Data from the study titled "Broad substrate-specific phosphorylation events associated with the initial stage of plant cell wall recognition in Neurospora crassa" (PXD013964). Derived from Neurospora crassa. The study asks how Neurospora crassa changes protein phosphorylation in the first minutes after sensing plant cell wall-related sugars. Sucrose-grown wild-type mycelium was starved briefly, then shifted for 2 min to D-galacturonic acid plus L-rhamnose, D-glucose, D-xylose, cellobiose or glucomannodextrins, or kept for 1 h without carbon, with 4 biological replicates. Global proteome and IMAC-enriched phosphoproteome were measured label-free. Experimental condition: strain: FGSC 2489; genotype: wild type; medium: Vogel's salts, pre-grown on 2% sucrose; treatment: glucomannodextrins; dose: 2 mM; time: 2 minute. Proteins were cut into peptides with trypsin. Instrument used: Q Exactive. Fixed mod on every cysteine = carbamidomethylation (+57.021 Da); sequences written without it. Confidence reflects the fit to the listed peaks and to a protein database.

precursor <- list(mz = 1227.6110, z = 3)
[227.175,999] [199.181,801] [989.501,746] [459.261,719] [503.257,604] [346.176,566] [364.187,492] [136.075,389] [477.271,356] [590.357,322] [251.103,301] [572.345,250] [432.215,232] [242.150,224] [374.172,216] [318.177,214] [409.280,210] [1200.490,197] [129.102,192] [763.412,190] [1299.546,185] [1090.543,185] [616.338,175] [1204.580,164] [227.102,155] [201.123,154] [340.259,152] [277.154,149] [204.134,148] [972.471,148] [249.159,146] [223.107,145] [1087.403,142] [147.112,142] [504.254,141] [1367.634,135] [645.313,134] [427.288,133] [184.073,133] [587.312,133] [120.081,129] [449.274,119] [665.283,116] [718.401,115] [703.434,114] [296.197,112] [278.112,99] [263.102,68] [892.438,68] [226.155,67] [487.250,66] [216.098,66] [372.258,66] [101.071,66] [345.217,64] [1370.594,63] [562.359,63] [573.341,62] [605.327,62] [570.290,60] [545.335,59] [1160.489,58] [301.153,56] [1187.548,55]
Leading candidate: LLISYLQPDLDSHCDFLVALYNTPEFIANNGK - 0.99
PTMs: only the fixed ones
Formula: C168H254N40O51S
Error: -3.3 ppm
Cleavages seen: 17 of 31
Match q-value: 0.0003
Organism: Neurospora crassa
Observed mass: 3679.811 Da
Peak identities:
m/z 101.071: Q immonium
m/z 120.081: F immonium
m/z 129.102: y1-H2O+
m/z 136.075: Y immonium
m/z 147.112: y1+
m/z 199.181: a2+
m/z 201.123: int. IS
m/z 204.134: y2+
m/z 216.098: int. NT
m/z 223.107: int. SY-CO
m/z 227.102: int. PE
m/z 227.175: b2+
m/z 242.150: int. LQ
m/z 249.159: int. YL-CO
m/z 251.103: int. SY
m/z 263.102: int. DF
m/z 277.154: int. YL
m/z 278.112: int. YN
m/z 301.153: y3-NH3+
m/z 318.177: y3+
m/z 340.259: b3+
m/z 346.176: int. ISY-H2O
m/z 364.187: int. ISY
m/z 374.172: int. PEF
m/z 409.280: b4-H2O+
m/z 427.288: b4+
m/z 432.215: y4+
m/z 477.271: int. LISY
m/z 487.250: int. PEFI
m/z 503.257: y5+
m/z 562.359: a5+
m/z 572.345: b5-H2O+
m/z 590.357: b5+
m/z 616.338: y6+
m/z 665.283: int. PDLDSH
m/z 703.434: b6+
m/z 763.412: y7+
m/z 892.438: y8+
m/z 972.471: y9-NH3+
m/z 989.501: y9+
m/z 1090.543: y10+
m/z 1187.548: y11-NH3+
m/z 1204.580: y11+
m/z 1367.634: y12+